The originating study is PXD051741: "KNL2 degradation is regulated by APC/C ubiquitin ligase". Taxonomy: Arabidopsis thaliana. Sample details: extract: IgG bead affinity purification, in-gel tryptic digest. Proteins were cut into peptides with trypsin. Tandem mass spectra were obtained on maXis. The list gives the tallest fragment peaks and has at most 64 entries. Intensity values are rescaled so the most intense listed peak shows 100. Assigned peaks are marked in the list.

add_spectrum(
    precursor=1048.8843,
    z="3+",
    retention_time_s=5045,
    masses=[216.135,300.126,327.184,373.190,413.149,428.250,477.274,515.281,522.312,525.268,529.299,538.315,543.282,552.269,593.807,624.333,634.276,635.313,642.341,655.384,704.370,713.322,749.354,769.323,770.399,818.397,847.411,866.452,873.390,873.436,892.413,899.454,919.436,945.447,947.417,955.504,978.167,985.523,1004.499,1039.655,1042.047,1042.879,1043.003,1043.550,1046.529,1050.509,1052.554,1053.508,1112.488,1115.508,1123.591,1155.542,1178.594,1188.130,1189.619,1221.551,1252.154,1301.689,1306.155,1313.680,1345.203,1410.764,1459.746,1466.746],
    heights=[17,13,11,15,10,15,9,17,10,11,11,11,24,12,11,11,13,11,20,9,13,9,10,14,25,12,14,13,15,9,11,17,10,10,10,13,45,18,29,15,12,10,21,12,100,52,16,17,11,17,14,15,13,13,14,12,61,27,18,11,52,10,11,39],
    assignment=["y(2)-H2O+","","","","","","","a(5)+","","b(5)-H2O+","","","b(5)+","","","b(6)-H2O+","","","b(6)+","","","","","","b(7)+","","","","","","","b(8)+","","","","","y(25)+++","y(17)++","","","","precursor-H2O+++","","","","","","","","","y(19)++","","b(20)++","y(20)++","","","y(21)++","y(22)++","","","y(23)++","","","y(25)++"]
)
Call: IVDQSVQEYLTEFLELHPDVLESIISK
How sure: highly likely, 90%
Precursor mass error: +1.0 ppm | Explained intensity: 38% | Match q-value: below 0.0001